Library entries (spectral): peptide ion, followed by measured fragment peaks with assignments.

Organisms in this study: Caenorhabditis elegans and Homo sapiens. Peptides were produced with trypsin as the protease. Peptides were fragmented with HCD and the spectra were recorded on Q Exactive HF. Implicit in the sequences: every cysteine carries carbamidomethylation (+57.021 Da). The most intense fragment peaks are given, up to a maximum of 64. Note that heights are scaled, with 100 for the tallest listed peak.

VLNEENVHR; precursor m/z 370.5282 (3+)
```text
84.0451  9.1 = imm(E-H2O)
84.0814  40.2
86.0971  100.0 = imm(L/I)
87.0560  18.8 = imm(N)
88.0399  15.0
100.0761  5.3
102.0555  13.6 = imm(E)
110.0716  22.3 = imm(H)
112.0872  4.7 = imm(R-NH3)
120.0813  8.7
128.0706  5.2
129.1024  43.5
130.0864  32.6
131.0945  9.9
136.0759  22.4
141.1023  4.1
147.1129  37.3
149.0228  6.0
150.1027  40.9
159.1130  43.5
175.0870  6.2
175.1190  37.9 = y(1)
178.0976  33.6
183.1127  9.2
185.0903  3.8
185.1649  44.3 = a(2)
187.1073  5.9
193.0972  13.3
199.0721  7.2
200.1401  5.2
207.1246  15.8
210.0479  4.2
211.1077  7.0
213.1600  6.4 = b(2)
216.0977  13.4
226.0821  6.6
228.1350  8.5
233.1291  5.0
235.1189  26.6
244.0932  9.8
252.1458  9.7
260.1971  6.8
262.1419  7.9
275.6652  11.3
285.0098  6.3
295.1501  4.2 = y(2)-NH3
312.1786  19.8 = y(2)
318.1778  4.8
338.1743  4.7
377.2286  7.5
383.1850  7.2 = y(6)-H2O(2+)
397.1819  4.5
411.2454  10.1 = y(3)
432.1853  4.9
520.2498  4.5
525.2891  17.9 = y(4)
627.3094  4.8
636.3185  4.6 = y(5)-H2O
637.3054  4.1 = y(5)-NH3
654.3342  19.8 = y(5)
783.3772  12.0 = y(6)
784.3674  4.7
793.3583  7.2
897.4136  4.6 = y(7)
```
Estimated confidence: 99%

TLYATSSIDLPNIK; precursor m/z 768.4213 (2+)
```text
110.0718  10.7
120.0811  21.0
129.1025  14.2 = y(1)-H2O
130.0654  4.0
130.0867  9.5 = y(1)-NH3
136.0759  67.5 = imm(Y)
141.1022  6.6
143.1180  5.6
147.1129  17.0 = y(1)
159.0919  9.1
169.0974  8.7
169.1335  5.1
173.0924  4.8 = int(AT)
173.1289  4.8 = int(SI-CO)
175.1195  10.7
185.0918  4.3
187.1443  100.0 = a(2)
197.1294  4.7 = b(2)-H2O
199.1810  3.9
201.1235  8.1 = int(SI)
207.1129  14.7 = int(YA-CO)
211.1436  3.9 = int(LP)
212.1031  20.4 = int(PN)
215.1393  57.9 = b(2)
216.1015  5.7
226.1185  3.6
228.1347  6.0 = int(NI)
229.1174  4.0 = int(ID)
235.1076  16.8 = int(YA)
240.1345  3.6
244.1655  5.0
246.0903  5.0
249.1600  4.5 = int(LY-CO)
260.1976  9.4 = y(2)
277.1541  3.7 = int(LY)
288.1360  6.0
299.1023  3.8
316.1281  29.2
318.1427  7.2 = int(YAT-H2O)
325.1872  15.3 = int(LPN)
333.1804  5.5
336.1563  6.7 = int(YAT)
374.2416  4.3 = y(3)
378.2028  19.3 = b(3)
403.1832  3.9 = int(SSID)
449.2393  5.3 = b(4)
454.2694  7.8 = y(4)-NH3
468.2057  4.2
470.7829  16.9
471.2932  80.5 = y(4)
544.3599  4.0
554.8300  5.6
584.3777  26.0 = y(5)
652.3496  3.6 = y(12)-H2O(2+)
699.4052  12.8 = y(6)
812.4873  7.3 = y(7)
823.4454  4.2
899.5248  10.1 = y(8)
940.5634  10.0
986.5539  14.8 = y(9)
1087.6025  18.3 = y(10)
1108.6497  30.4
1158.6395  11.5 = y(11)
1321.7030  9.3 = y(12)
```
Estimated confidence: 99%

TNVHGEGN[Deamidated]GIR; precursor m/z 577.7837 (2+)
```text
84.0451  7.1 = imm(E-H2O)
84.0815  25.2
86.0971  29.5 = imm(L/I)
87.0797  15.2
102.0553  9.0 = imm(E)
110.0718  65.7 = imm(H)
112.0874  15.8 = imm(R-NH3)
115.0871  6.7
128.0712  7.6
128.0820  48.7
129.0663  6.4
129.1027  40.0
130.0868  22.4
136.0764  7.0
143.1182  27.1
144.3320  12.1
144.3465  11.7
147.1129  45.7
155.0817  8.6
158.0926  21.2 = y(1)-NH3
159.0763  6.5
159.1012  31.5
159.1136  8.8
160.0714  9.0
171.1125  15.5
173.0917  9.7
175.1192  100.0 = y(1)
177.1233  10.2
185.0926  7.6
187.1076  15.9
187.1435  7.5
197.1285  16.9
201.1230  14.6
204.1356  7.2
215.1389  20.1
216.0983  47.2 = b(2)
231.1104  15.9
244.0936  6.5 = int(GEG)
244.1652  21.5
245.1243  34.2
260.1971  8.1
262.1527  9.0
296.1965  14.6
297.1989  15.5
301.1868  37.7
317.2189  9.2
318.1145  8.1
344.1953  11.3
345.2313  31.3
346.1977  19.5
381.2252  9.4
391.2103  9.1
420.7022  47.5 = y(8)(2+)
424.2309  7.4
447.1284  7.1
455.2609  8.9
470.2372  7.9 = y(9)(2+)
517.2681  10.0
533.3323  22.7
542.3260  8.3
559.3532  69.9
560.3372  32.8
703.3378  42.1 = y(7)
840.3983  24.0 = y(8)
```
Estimated confidence: 95%

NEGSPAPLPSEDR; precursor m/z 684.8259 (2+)
```text
101.0714  46.1
102.0555  36.0 = imm(E)
110.0717  64.9
112.0872  12.7 = imm(R-NH3)
115.0868  13.0
120.0810  52.4
128.0819  25.8
129.0660  21.1
129.1026  53.1
130.0869  26.1
136.0757  53.6
141.1025  14.7
147.1130  64.2
157.0964  14.3
158.0921  17.6 = y(1)-NH3
169.0976  24.1
173.0919  12.9
175.1191  85.4 = y(1)
181.0608  13.4
181.0971  13.4
183.1496  19.7
185.0920  12.7
199.0717  20.3
201.1234  21.0
204.1342  13.6
211.1432  17.3
212.1027  13.9
213.0331  32.3
216.0981  47.9 = a(2)
219.1491  22.4
221.1049  17.1
226.0827  22.0 = b(2)-H2O
239.1152  16.4
240.0960  14.1
244.0928  90.6 = b(2)
245.1296  12.8
249.0984  44.6
258.1451  20.0
267.1091  72.6
276.1559  17.1
284.0880  13.2 = b(3)-NH3
288.2028  34.1
301.1136  26.2 = b(3)
317.1922  13.1
343.1265  15.6
360.2014  14.4
380.1948  27.4
381.1955  29.7
388.1454  17.6 = b(4)
440.2874  42.0
497.2585  21.6
519.2381  14.1
537.2491  14.6
603.2741  49.2 = y(5)
666.2750  14.1
674.3511  14.7
675.8303  12.9
676.3297  15.7
697.3475  20.1
813.4108  70.8 = y(7)
846.4170  13.0
884.4501  14.2 = y(8)
981.5013  100.0 = y(9)
1125.5555  25.0 = y(11)
```
Estimated confidence: 99%

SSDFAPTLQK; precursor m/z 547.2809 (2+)
```text
84.0451  20.0 = imm(Q-NH3)
84.0814  30.2 = imm(K-NH3)
86.0971  100.0 = imm(L/I)
87.0560  11.4
88.0398  8.8 = imm(D)
101.0714  16.3 = imm(Q)
102.0555  39.2
104.0532  6.8
110.0718  39.3
120.0811  60.8 = imm(F)
129.0660  15.2
129.1025  57.3 = y(1)-H2O
130.0655  6.4
130.0867  28.1 = y(1)-NH3
131.0815  8.2
136.0759  51.7
141.1027  9.6 = int(AP-CO)
147.0765  30.8 = a(2)
147.1129  50.4 = y(1)
157.0607  21.2 = b(2)-H2O
157.0967  6.8
157.1334  12.7
159.0765  7.4
169.0972  8.2 = int(AP)
169.1338  21.6
171.1128  7.4 = int(PT-CO)
173.1285  10.2
175.0718  22.8 = b(2)
175.1194  27.5
181.0969  6.4 = int(PT-H2O)
183.1133  6.4
185.0919  8.1
185.1291  12.2
186.1229  11.4
187.1441  7.8 = int(TL-CO)
193.0975  10.1
197.1284  19.9 = int(TL-H2O)
199.1085  9.9 = int(PT)
201.1236  26.9
204.1345  15.6
213.0870  7.2
215.1393  10.0 = int(TL)
219.1133  6.9 = int(FA)
231.1137  7.3
235.1072  17.9 = int(DF-CO)
242.1491  8.8 = int(LQ)
244.1653  10.8
249.1235  8.4
257.1603  9.7 = y(2)-H2O
258.1446  13.9 = y(2)-NH3
261.1567  11.5
263.1027  10.6 = int(DF)
272.0876  27.5 = b(3)-H2O
275.1711  12.5 = y(2)
288.2025  6.6
290.0969  20.9 = b(3)
294.1819  12.1
315.1658  8.0
388.2570  11.1 = y(3)
440.2472  6.5
569.3350  8.0 = y(5)-NH3
586.3567  46.0 = y(5)
657.3945  23.0 = y(6)
919.4808  8.0 = y(8)
```
Estimated confidence: 99%